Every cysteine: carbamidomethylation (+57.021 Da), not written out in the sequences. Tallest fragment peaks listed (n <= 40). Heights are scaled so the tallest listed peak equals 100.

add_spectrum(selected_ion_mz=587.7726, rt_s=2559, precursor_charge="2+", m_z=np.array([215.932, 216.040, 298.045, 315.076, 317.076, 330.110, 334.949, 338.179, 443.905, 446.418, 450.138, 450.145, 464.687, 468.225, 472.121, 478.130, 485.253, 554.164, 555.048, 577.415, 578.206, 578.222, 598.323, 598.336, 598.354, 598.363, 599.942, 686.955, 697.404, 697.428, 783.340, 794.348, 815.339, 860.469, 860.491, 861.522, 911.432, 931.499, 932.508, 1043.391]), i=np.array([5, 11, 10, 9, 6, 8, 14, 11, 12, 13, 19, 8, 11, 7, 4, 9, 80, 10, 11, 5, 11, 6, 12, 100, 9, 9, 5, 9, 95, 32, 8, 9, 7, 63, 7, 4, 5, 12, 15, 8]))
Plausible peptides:
1. Y(ph)AYVLFYR (99%)
Modifications: phosphorylation on Y1
Formula: C56H76N11O15P
Calculated monoisotopic mass: 1173.5260 Da
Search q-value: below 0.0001
Taxon: Homo sapiens
Order not shown by the fragments: Y7-R8
Peaks accounted for: 216.040 a1; 315.076 b2; 338.179 y2; 450.145 a3; 468.225 y3-NH3; 478.130 b3; 485.253 y3; 598.336 y4; 697.404 y5; 860.469 y6; 931.499 y7

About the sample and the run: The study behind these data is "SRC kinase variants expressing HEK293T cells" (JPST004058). Source species: Homo sapiens. Experimental condition: strain: HEK293T; material: cell lysate; extract: TiO2 phosphopeptide enrichment. Protein digestion was performed with trypsin.